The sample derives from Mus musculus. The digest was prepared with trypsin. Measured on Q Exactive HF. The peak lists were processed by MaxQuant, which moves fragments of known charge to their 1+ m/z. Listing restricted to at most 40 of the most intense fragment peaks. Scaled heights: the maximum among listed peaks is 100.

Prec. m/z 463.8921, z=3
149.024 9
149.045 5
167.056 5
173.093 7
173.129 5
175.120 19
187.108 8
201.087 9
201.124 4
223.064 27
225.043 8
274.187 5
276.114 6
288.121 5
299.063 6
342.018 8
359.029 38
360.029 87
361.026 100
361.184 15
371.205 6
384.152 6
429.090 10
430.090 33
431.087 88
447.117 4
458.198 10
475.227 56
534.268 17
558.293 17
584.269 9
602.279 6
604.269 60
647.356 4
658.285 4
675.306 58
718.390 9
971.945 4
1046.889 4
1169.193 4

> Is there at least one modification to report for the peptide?
No modification to report.

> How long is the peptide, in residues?
It has 14 residues.

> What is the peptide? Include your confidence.
LSEASGGLAENGER
Confidence in the match: 99%

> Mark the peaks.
{"y1": 175.12, "y3": 361.18, "y4": 475.23, "y5": 604.27, "y6": 675.31, "b2": 201.12, "b7": 602.28, "y4-NH3": 458.20, "y6-NH3": 658.29, "b7-H2O": 584.27, "a2": 173.13, "int. SEA": 288.12}

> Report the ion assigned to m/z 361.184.
m/z 361.184 is labelled y3, which refers to the last 3 residues (GER), charge 1+.

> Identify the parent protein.
Zinc finger CCCH domain-containing protein 15 (Zc3h15, Q3TIV5), residues 367 to 380.